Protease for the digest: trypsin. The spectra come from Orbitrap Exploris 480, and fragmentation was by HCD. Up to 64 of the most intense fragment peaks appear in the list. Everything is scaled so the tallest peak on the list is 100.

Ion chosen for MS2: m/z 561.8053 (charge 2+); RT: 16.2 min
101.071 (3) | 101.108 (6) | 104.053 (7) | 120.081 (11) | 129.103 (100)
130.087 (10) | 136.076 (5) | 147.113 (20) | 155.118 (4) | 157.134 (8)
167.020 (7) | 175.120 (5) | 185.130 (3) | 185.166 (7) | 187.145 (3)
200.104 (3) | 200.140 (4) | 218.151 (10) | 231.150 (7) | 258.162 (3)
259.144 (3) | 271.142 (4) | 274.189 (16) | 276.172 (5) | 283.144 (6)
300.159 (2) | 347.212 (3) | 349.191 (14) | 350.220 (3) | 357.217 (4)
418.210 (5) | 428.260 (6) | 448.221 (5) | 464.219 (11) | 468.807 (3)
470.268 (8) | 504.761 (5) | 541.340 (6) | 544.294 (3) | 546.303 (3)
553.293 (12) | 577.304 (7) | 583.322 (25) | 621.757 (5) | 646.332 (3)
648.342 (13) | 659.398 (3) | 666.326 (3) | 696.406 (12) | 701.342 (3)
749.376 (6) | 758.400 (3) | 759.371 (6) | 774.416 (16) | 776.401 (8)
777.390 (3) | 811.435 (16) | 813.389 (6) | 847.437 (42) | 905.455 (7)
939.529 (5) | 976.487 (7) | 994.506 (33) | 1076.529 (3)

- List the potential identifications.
  KFAQAIDMAK
How sure: almost certain
Close rivals: none

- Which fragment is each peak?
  {"immonium Q": 101.071, "a1": 101.108, "immonium M": 104.053, "immonium F": 120.081, "y1-H2O": 129.103, "y1-NH3": 130.087, "y1": 147.113, "int(AI-CO)": 157.134, "int(AI)": 185.130, "int(AQ)": 200.104, "y2-H2O": 200.140, "y2": 218.151, "b2-H2O": 258.162, "b2-NH3": 259.144, "int(AQA)": 271.142, "b2": 276.172, "int(AID)": 300.159, "b3": 347.212, "y3": 349.191, "int(FAQA)": 418.210, "y4": 464.219, "b5": 546.303, "p-NH3²⁺": 553.293, "y5": 577.304, "y6": 648.342, "b6": 659.398, "y7-NH3": 759.371, "b7": 774.416, "y7": 776.401, "y8": 847.437, "b8": 905.455, "b9": 976.487, "y9": 994.506}

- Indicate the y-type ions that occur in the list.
  y1, y2, y3, y4, y5, y6, y7, y8 and y9.

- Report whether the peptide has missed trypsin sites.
  1, C-terminal to K1.

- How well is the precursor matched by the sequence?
  That is an error of +5.1 ppm, since the calculated m/z is 561.8024.

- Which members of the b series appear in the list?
  b2, b3, b5, b6, b7, b8 and b9.